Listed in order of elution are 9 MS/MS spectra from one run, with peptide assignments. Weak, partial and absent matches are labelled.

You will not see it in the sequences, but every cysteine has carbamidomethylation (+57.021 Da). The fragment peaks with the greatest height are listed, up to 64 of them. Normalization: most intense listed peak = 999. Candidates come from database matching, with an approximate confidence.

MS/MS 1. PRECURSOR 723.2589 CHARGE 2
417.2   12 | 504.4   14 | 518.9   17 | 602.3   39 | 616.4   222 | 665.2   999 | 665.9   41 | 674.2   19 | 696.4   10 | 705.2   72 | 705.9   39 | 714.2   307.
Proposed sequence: EIS[Phospho]S[Phospho]S[Phospho]PTSKNR
Certainty: 0.40
Not ruled out: EIS[Phospho]SS[Phospho]PT[Phospho]SKNR (confidence 0.15); EIS[Phospho]SS[Phospho]PTS[Phospho]KNR (confidence 0.15); EIS[Phospho]S[Phospho]SPT[Phospho]SKNR (confidence 0.05)
Same sequence; the site is what is uncertain.
Fragment assignments (first sequence): 417.2 is y3+ | 602.3 is y9++ | 714.2 is precursor-H2O++

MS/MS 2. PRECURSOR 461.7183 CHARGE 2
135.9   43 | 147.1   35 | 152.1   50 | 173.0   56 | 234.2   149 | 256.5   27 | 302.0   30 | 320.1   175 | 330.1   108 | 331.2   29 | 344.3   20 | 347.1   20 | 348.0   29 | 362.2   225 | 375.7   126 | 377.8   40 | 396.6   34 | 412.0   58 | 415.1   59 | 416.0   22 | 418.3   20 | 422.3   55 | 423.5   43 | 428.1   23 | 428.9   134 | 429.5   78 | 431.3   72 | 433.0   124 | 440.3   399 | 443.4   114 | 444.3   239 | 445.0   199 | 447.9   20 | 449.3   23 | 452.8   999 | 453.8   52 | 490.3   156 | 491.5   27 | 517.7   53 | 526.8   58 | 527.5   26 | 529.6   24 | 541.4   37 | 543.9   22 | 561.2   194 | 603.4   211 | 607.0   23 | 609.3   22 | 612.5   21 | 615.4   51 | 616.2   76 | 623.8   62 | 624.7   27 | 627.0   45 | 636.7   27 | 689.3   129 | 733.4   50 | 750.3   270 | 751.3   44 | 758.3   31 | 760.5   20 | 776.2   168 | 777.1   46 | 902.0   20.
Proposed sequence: [Carbamyl]-EM[Oxidation]LQQSK
Certainty: 0.90
Formula: C36H63N11O15S | Calculated mass: 921.4226 Da | Mass error: -0.6 ppm | Matched intensity: 53% | Order taken from the database: none
Fragment assignments: 147.1 is y1+ | 234.2 is y2+ | 362.2 is y3+ | 490.3 is y4+ | 603.4 is y5+ | 750.3 is y6+ | 375.7 is y6++ | 173.0 is b1+ | 320.1 is b2+ | 433.0 is b3+ | 561.2 is b4+ | 689.3 is b5+ | 733.4 is y6-NH3+ | 415.1 is b3-H2O+ | 758.3 is b6-H2O+ | 452.8 is precursor-H2O++ | 416.0 is b3-H2O+ isotope | 491.5 is y4+ isotope | 751.3 is y6+ isotope

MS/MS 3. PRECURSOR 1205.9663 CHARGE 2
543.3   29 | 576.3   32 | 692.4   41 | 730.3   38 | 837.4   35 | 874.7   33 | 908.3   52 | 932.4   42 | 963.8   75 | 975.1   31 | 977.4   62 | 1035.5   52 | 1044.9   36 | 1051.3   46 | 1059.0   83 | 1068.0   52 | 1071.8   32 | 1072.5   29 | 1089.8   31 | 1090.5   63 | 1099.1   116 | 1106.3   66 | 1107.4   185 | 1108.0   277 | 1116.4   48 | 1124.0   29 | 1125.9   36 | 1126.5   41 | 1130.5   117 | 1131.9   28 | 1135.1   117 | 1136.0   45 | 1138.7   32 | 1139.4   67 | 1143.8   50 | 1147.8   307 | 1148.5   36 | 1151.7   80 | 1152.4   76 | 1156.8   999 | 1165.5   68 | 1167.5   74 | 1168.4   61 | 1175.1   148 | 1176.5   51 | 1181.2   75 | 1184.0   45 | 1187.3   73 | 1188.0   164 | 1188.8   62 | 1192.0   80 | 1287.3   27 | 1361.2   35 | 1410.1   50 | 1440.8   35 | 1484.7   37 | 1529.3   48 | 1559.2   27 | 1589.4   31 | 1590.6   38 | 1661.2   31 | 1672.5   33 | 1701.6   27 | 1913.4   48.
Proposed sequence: SS[Phospho]PKEEVAS[Phospho]EPEEAAS[Phospho]PTTPK
Certainty: 0.30
Not ruled out: SS[Phospho]PKEEVASEPEEAAS[Phospho]PTT[Phospho]PK (confidence 0.15); S[Phospho]SPKEEVAS[Phospho]EPEEAAS[Phospho]PTTPK (confidence 0.15); S[Phospho]SPKEEVASEPEEAAS[Phospho]PTT[Phospho]PK (confidence 0.05)
Same sequence; the site is what is uncertain.
Fragment assignments (first sequence): 543.3 is y5+ | 837.4 is b7+ | 908.3 is b8+ | 1701.6 is b15+ | 692.4 is y6-H2O+ | 977.4 is b9-H3PO4+ | 1106.3 is b10-H3PO4+ | 1187.3 is b10-NH3+ | 1035.5 is b19-H3PO4++ | 1176.5 is a10+ | 1156.8 is precursor-H3PO4++

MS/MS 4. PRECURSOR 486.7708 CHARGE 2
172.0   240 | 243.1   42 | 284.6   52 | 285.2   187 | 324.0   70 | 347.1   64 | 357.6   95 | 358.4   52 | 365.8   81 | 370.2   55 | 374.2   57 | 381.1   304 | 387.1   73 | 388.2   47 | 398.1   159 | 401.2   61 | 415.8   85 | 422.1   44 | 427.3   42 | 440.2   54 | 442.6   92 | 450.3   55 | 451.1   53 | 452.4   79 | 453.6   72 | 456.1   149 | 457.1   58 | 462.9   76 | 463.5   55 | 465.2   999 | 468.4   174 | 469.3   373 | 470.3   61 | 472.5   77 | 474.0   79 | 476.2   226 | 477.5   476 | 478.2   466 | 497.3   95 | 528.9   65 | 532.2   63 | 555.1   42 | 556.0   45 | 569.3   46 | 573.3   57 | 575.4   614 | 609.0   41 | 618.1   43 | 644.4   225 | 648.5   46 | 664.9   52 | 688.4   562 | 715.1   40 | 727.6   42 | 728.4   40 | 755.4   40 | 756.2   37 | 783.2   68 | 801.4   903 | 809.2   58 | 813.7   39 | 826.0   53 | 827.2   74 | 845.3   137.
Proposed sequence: [Carbamyl]-QIIVEEAK
Certainty: 0.90
Formula: C42H73N11O15 | Calculated mass: 971.5288 Da | Mass error: -1.8 ppm | Matched intensity: 44% | Order taken from the database: A7-K8
Fragment assignments: 347.1 is y3+ | 476.2 is y4+ | 575.4 is y5+ | 688.4 is y6+ | 801.4 is y7+ | 401.2 is y7++ | 172.0 is b1+ | 285.2 is b2+ | 398.1 is b3+ | 497.3 is b4+ | 755.4 is b6+ | 381.1 is b3-NH3+ | 370.2 is a3+ | 477.5 is precursor-H2O++

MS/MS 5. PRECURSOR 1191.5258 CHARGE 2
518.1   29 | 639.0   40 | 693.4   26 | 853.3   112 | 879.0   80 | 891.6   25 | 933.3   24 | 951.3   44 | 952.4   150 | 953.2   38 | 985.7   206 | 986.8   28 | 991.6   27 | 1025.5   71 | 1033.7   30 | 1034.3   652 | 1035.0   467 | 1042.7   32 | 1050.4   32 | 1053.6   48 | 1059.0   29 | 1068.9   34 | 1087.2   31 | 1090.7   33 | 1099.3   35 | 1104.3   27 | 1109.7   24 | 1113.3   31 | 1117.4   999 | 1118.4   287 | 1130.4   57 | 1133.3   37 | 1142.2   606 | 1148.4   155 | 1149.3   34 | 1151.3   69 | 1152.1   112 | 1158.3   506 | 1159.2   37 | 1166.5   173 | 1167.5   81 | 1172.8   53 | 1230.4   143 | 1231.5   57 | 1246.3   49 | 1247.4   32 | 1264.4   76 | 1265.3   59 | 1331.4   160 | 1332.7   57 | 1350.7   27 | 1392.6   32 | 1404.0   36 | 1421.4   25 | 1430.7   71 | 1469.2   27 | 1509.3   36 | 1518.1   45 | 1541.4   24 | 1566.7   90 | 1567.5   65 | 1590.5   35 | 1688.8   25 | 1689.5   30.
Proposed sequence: SLIPS[Phospho]DEEVTLPEDEESGQAR selected as M+1
Certainty: 0.95
Not ruled out: S[Phospho]LIPSDEEVTLPEDEESGQAR selected as M+1 (confidence 0.05)
Same sequence; the site is what is uncertain.
Formula: C95H154N25O44P | Calculated mass: 2380.0319 Da | Matched intensity: 63% | Order taken from the database: S1-I3, P4-D6, P12-E16, S17-R21
Fragment assignments (first sequence): 518.1 is y5+ | 1117.4 is y10+ | 1230.4 is y11+ | 1331.4 is y12+ | 1430.7 is y13+ | 1688.8 is y15+ | 1034.3 is y18++ | 951.3 is b8+ | 1050.4 is b9+ | 1151.3 is b10+ | 1264.4 is b11+ | 1099.3 is y10-H2O+ | 853.3 is b8-H3PO4+ | 933.3 is b8-H2O+ | 952.4 is b9-H3PO4+ | 1133.3 is b10-H2O+ | 1166.5 is b11-H3PO4+ | 1246.3 is b11-H2O+ | 1392.6 is b13-H3PO4+ | 985.7 is y17++ or y18-H3PO4++ | 1142.2 is precursor-H3PO4++ | 953.2 is b9-H3PO4+ isotope | 1118.4 is y10+ isotope | 1167.5 is b11-H3PO4+ isotope | 1231.5 is y11+ isotope | 1247.4 is b11-H2O+ isotope | 1265.3 is b11+ isotope

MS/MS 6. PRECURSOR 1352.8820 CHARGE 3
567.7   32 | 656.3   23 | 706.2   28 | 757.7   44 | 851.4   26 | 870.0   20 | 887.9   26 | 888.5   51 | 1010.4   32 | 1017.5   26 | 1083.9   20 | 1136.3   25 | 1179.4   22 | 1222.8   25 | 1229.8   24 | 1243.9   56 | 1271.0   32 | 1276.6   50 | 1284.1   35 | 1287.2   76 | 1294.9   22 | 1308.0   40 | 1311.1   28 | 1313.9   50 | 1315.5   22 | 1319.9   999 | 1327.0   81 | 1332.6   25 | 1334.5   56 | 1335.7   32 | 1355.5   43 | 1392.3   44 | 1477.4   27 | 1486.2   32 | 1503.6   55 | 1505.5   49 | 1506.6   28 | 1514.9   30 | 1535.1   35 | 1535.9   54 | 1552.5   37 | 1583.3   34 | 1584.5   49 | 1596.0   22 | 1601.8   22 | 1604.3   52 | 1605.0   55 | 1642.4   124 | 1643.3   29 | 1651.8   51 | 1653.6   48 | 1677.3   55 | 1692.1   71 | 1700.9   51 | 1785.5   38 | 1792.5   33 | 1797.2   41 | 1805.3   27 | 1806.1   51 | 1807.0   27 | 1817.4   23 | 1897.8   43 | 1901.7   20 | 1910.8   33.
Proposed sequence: IDEPNT[Phospho]PYHNMIGDDEDAYS[Phospho]DSEGNEVMTPDILAK selected as M+1
Certainty: 0.35
Not ruled out: IDEPNT[Phospho]PYHNMIGDDEDAYSDS[Phospho]EGNEVMTPDILAK selected as M+1 (confidence 0.25); IDEPNT[Phospho]PYHNMIGDDEDAY[Phospho]SDSEGNEVMTPDILAK selected as M+1 (confidence 0.20)
Same sequence; the site is what is uncertain.
Fragment assignments (first sequence): 656.3 is y6+ | 1503.6 is y14+ | 1785.5 is y16+ | 1332.6 is y24++ | 1653.6 is y29++ | 1392.3 is b11+ | 1505.5 is b12+ | 1792.5 is b15+ | 1584.5 is b27++ | 1486.2 is b26-H3PO4++ | 1651.8 is b29-H3PO4++ | 1319.9 is precursor-H3PO4+++ | 1506.6 is b12+ isotope

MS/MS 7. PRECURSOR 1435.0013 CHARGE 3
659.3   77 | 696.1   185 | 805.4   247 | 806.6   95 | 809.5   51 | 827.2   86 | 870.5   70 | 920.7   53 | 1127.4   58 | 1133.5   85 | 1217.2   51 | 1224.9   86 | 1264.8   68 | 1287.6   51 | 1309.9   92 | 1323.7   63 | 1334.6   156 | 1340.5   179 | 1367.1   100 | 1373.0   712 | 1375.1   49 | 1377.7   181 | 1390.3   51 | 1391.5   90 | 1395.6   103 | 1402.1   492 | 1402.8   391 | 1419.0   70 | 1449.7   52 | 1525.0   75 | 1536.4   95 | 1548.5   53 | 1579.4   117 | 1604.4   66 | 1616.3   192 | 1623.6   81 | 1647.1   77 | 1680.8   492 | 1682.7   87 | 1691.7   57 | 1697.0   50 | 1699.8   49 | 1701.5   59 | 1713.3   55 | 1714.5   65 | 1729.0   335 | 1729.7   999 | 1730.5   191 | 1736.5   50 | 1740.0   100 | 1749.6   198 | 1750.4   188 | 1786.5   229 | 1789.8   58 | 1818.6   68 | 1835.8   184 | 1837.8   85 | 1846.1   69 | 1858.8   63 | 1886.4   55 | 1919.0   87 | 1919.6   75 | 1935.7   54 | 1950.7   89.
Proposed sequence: SVPTFTVIPEGPRS[Phospho]PS[Phospho]PLMVVDNEEEPM[Oxidation]EGVPLEQYR selected as M+1
Certainty: 0.75
Not ruled out: SVPTFTVIPEGPRS[Phospho]PS[Phospho]PLMVVDN[Deamidated]EEEPM[Oxidation]EGVPLEQYR (confidence 0.10)
The 1 Da shift has two readings: isotope or deamidation.
Fragment assignments (first sequence): 805.4 is y6+ | 1334.6 is y11+ | 1835.8 is y15+ | 1950.7 is y16+ | 1377.7 is y23++ | 1616.3 is y27++ | 1680.8 is y28++ | 1729.7 is y29++ | 1340.5 is y34+++ | 1373.0 is y35+++ | 1699.8 is b30++ | 1749.6 is b31++ | 1919.0 is b34++ | 1402.1 is precursor-H3PO4+++ | 806.6 is y6+ isotope

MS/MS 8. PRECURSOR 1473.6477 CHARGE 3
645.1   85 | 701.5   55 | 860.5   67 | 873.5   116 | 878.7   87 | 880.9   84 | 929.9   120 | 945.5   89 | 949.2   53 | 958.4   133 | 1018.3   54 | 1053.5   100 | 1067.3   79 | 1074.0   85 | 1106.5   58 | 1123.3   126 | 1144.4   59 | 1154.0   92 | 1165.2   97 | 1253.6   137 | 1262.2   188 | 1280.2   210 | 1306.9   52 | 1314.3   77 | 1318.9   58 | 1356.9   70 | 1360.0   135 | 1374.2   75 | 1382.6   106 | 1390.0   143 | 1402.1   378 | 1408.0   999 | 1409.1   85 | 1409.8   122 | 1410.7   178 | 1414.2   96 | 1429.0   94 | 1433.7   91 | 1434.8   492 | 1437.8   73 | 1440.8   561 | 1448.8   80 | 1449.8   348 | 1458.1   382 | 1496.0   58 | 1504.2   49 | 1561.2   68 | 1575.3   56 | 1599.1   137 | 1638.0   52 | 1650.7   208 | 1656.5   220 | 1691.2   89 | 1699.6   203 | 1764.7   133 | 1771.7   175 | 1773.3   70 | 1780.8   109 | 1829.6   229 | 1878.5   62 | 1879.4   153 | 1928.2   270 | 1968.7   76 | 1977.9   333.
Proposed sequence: TSEFPTPLFSGPLEPVACGSVISEGS[Phospho]PLTEQEESS[Phospho]PSHDR selected as M+1
Certainty: 0.30
Not ruled out: TSEFPTPLFSGPLEPVACGSVISEGSPLTEQEES[Phospho]S[Phospho]PSHDR selected as M+1 (confidence 0.15); TSEFPTPLFSGPLEPVACGSVISEGSPLTEQEESS[Phospho]PS[Phospho]HDR selected as M+1 (confidence 0.10); TSEFPTPLFSGPLEPVACGSVISEGS[Phospho]PLTEQEESSPS[Phospho]HDR selected as M+1 (confidence 0.10)
Same sequence; the site is what is uncertain.
Fragment assignments (first sequence): 1123.3 is y9+ | 929.9 is y15++ | 958.4 is y16++ | 1360.0 is y24++ | 1409.8 is y25++ | 1458.1 is y26++ | 1656.5 is y30++ | 1773.3 is y32++ | 1878.5 is y34++ | 1977.9 is y36++ | 1318.9 is y36+++ | 1410.7 is y38+++ | 873.5 is b8+ | 1144.4 is b22++ | 1106.5 is y9-NH3+ | 880.9 is y15-H3PO4++ | 1074.0 is y19-H3PO4++ | 1650.7 is y31-H3PO4++ | 1780.8 is y33-H3PO4++ | 1575.3 is b30-H2O++ | 1599.1 is b31-H3PO4++ | 1771.7 is b34-H3PO4++ | 1699.6 is y31++ or b16+ | 1829.6 is y34-H3PO4++ or y33++ | 1440.8 is precursor-H3PO4+++

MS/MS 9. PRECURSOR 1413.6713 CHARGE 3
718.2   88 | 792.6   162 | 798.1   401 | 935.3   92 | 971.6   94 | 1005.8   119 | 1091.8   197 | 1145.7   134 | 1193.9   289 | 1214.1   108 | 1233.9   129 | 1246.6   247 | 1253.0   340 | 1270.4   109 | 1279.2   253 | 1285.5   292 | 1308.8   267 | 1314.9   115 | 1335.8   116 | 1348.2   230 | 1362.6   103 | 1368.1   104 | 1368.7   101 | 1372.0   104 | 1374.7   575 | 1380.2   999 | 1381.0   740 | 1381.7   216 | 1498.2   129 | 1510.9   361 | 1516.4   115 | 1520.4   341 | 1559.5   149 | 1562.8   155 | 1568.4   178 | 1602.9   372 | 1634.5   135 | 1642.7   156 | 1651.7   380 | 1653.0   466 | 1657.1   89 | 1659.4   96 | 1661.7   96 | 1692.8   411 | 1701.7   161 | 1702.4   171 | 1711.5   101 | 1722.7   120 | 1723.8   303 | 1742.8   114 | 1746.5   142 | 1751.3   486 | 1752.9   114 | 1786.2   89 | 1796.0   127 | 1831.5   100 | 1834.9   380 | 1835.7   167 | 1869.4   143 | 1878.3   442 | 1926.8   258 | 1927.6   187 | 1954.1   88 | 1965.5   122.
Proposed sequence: LAEAPSPAPTPSPT[Phospho]PLEDFGLQTSASPGRLS[Phospho]PDFVEELR selected as M+2
Certainty: 0.65
Not ruled out: LAEAPSPAPTPS[Phospho]PTPLEDFGLQTSASPGRLS[Phospho]PDFVEELR selected as M+2 (confidence 0.15)
Same sequence; the site is what is uncertain.
Fragment assignments (first sequence): 792.6 is y6+ | 798.1 is y13++ | 1752.9 is y15+ | 1091.8 is y19++ | 1559.5 is y27++ | 1651.7 is y29++ | 1702.4 is y30++ | 1751.3 is y31++ | 1834.9 is y33++ | 1878.3 is y34++ | 1253.0 is y34+++ | 1308.8 is y36+++ | 935.3 is b10+ | 1869.4 is y34-H2O++ | 1568.4 is b31-H3PO4++ | 1372.0 is y24++ or y25-H3PO4++ | 1510.9 is y27-H3PO4++ or y26++ | 1602.9 is y29-H3PO4++ or y28++ | 1786.2 is y33-H3PO4++ or y32++ | 1926.8 is y35++ or b37-H3PO4++ | 1380.2 is precursor-H3PO4+++

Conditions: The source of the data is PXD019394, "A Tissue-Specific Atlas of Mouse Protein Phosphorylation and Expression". The sample is from Mus musculus. Experimental condition: run type: fraction series; material: testis; extract: phosphopeptides, SCX-IMAC enrichment; fraction: 3. Digestion protease: trypsin. Instrument: LTQ Orbitrap; fragmentation: CID. Fragments were measured at unit resolution, so match them within 0.5 m/z.